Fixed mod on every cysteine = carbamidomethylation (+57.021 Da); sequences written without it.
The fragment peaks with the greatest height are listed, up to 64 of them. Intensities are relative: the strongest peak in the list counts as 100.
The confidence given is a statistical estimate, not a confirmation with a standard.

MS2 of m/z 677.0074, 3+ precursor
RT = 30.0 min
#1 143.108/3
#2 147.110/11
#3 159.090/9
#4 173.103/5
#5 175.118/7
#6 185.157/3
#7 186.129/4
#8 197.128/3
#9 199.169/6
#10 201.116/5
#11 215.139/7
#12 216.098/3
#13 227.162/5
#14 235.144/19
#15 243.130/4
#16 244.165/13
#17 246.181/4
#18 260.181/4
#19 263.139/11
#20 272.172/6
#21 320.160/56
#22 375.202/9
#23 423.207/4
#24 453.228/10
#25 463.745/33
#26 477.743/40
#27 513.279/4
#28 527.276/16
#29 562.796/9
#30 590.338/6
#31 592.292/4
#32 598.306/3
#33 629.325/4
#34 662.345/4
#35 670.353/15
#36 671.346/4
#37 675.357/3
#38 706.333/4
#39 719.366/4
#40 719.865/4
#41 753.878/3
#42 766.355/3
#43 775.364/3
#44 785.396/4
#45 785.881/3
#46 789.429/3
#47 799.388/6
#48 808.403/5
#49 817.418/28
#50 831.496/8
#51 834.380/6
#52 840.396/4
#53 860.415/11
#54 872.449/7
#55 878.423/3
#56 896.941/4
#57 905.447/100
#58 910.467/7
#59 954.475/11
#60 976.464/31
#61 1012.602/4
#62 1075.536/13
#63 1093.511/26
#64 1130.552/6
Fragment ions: 147.110 y1+, 159.090 W immonium, 246.181 y2+, 477.743 b8++, 527.276 b9++, 562.796 b10++, 592.292 y4+, 598.306 b11++, 662.345 b12++, 670.353 b6+, 706.333 y5+, 719.366 b13++, 719.865 b13++ 13C, 789.429 a7+, 799.388 b14++, 817.418 b7+, 834.380 y6+, 954.475 b8+, 976.464 y8+, 1075.536 y9+
Proposed peptide: SSLRPEFHVAAQNCWVK, almost certain, 99%
Explained intensity: 34%; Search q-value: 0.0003; Observed mass: 2028.000 Da; Residues the ladder does not order: S1-E6

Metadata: The biological material was derived from Musa AAB Group. Recorded for this sample: material: fruit pulp; extract: phenol extraction, ammonium acetate precipitation, tryptic digest. Digestion was done with trypsin. Instrument | Q Exactive.